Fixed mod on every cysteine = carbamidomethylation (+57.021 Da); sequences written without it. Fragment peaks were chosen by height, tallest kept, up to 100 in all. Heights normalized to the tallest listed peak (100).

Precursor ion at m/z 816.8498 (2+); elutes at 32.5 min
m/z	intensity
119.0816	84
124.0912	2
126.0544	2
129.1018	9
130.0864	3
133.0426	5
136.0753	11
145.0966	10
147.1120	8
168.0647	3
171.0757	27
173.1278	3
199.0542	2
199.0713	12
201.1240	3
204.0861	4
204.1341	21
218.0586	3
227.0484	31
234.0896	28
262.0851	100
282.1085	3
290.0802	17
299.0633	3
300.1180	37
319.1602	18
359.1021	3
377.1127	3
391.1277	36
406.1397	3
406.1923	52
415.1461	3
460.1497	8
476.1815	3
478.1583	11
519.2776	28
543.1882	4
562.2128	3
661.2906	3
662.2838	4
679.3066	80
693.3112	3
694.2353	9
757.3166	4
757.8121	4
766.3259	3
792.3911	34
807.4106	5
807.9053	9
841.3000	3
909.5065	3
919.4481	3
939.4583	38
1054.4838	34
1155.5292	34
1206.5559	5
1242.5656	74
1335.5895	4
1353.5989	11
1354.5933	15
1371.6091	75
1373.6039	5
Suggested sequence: TCESTDFICLSDGK (0.99)
Modifications: only the fixed ones | Error: +2.6 ppm | Matched intensity: 73% | Cleavages seen: 13 of 13 | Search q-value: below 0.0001 | Precursor neutral mass: 1631.685 Da | Residues the ladder does not order: none
Identified fragments:
262.0851: b2
679.3066: y6
1371.6091: y12
1242.5656: y11
406.1923: y4
939.4583: y8
391.1277: b3
1155.5292: y10
1054.4838: y9
792.3911: y7
234.0896: a2
519.2776: y5
204.1341: y2
319.1602: y3
290.0802: int. CE
1354.5933: y12-H2O isotope
1353.5989: y12-H2O
478.1583: b4
694.2353: b6
129.1018: y1-H2O
147.1120: y1
460.1497: b4-H2O
133.0426: immonium C(cam)
662.2838: y6-NH3
757.8121: y13-NH3++
757.3166: y13-H2O++
661.2906: y6-H2O
130.0864: y1-NH3
766.3259: y13++
377.1127: int. CES
841.3000: b7
476.1815: int. CLSD
173.1278: int. LS-CO
359.1021: int. CES-H2O
201.1240: int. LS

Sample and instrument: Organism(s): Nezara viridula. Recorded for this sample: material: salivary glands; sex and stage: mature female; extract: soluble protein extract, trypsin digest. Protease for the digest: trypsin. Recorded on Q Exactive Plus.